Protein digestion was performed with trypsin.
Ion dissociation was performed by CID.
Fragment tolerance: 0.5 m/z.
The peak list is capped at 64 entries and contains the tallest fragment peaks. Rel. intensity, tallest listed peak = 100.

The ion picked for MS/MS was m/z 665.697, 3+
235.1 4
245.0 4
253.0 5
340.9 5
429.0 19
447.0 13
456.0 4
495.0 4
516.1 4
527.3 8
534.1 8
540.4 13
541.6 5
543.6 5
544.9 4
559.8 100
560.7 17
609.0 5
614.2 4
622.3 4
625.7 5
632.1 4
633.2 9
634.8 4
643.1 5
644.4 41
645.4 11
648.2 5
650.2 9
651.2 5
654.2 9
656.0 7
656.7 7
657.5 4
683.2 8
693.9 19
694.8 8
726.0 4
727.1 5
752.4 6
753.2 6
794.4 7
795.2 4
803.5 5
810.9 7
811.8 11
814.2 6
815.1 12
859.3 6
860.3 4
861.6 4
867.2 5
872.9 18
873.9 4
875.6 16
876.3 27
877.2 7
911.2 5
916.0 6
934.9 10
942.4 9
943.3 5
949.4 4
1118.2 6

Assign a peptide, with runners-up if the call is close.
PM[Oxidation]YSNPPIHGASIVAAILK (very strong, 98%)

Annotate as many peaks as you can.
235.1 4 unknown
245.0 4 b2
253.0 5 unknown
340.9 5 unknown
429.0 19 unknown
447.0 13 unknown
456.0 4 unknown
495.0 4 unknown
516.1 4 unknown
527.3 8 b9 2+
534.1 8 unknown
540.4 13 y11 2+
541.6 5 unknown
543.6 5 unknown
544.9 4 unknown
559.8 100 unknown
560.7 17 unknown
609.0 5 unknown
614.2 4 unknown
622.3 4 unknown
625.7 5 unknown
632.1 4 unknown
633.2 9 unknown
634.8 4 b12 2+
643.1 5 unknown
644.4 41 unknown
645.4 11 unknown
648.2 5 unknown
650.2 9 unknown
651.2 5 unknown
654.2 9 unknown
656.0 7 unknown
656.7 7 unknown
657.5 4 unknown
683.2 8 unknown
693.9 19 y14 2+
694.8 8 unknown
726.0 4 unknown
727.1 5 unknown
752.4 6 unknown
753.2 6 unknown
794.4 7 y16 2+
795.2 4 unknown
803.5 5 unknown
810.9 7 unknown
811.8 11 b16 2+
814.2 6 unknown
815.1 12 unknown
859.3 6 unknown
860.3 4 unknown
861.6 4 unknown
867.2 5 unknown
872.9 18 unknown
873.9 4 unknown
875.6 16 unknown
876.3 27 y17 2+
877.2 7 unknown
911.2 5 unknown
916.0 6 unknown
934.9 10 unknown
942.4 9 y10
943.3 5 y10 isotope
949.4 4 unknown
1118.2 6 unknown

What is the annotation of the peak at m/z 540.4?
m/z 540.4 = y11 2+; the last 11 residues (HGASIVAAILK), charge 2+.

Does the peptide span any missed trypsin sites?
Zero missed sites.

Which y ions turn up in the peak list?
y10, y11, y14, y16 and y17.